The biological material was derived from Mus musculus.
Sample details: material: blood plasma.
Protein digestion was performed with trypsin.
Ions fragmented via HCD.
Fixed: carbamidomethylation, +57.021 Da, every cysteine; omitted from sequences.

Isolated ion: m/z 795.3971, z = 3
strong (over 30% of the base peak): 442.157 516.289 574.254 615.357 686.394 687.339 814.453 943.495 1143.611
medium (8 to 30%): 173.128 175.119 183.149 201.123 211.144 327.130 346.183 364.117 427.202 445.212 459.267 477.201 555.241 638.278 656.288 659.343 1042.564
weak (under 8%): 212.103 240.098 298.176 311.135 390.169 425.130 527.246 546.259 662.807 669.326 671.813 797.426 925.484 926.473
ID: (+26)-IASM(ox)EIPNDDITVEQAVGLGNR (confidence 0.90)
Modified residues: an acetaldehyde adduct on the N-terminus and oxidation on M4
Precursor mass error: +0.2 ppm
Bonds covered: 15 of 21
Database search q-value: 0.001
Protein match: Leukemia inhibitory factor receptor (Lifr, P42703)
Residues: 616-637
Neutral mass: 2383.169 Da
Residues whose order the peaks leave open: I1-A2, P7-I11, G20-N21
Fragment matches: 173.13 -> internal TV-CO, 175.12 -> y1, 183.15 -> a2, 201.12 -> internal TV, 211.14 -> b2, 212.10 -> internal PN, 298.18 -> b3, 327.13 -> internal PND, 346.18 -> y3, 364.12 -> internal SM(ox)E, 390.17 -> internal M(ox)EI, 427.20 -> b4-H2O, 442.16 -> internal PNDD, 445.21 -> b4, 459.27 -> y4, 477.20 -> internal SM(ox)EI, 516.29 -> y5, 546.26 -> a5, 555.24 -> internal PNDDI, 574.25 -> b5, 615.36 -> y6, 656.29 -> internal PNDDIT, 659.34 -> a6, 669.33 -> b6-H2O, 686.39 -> y7, 687.34 -> b6, 797.43 -> y8-NH3, 814.45 -> y8, 925.48 -> y9-H2O, 926.47 -> y9-NH3, 943.50 -> y9, 1042.56 -> y10, 1143.61 -> y11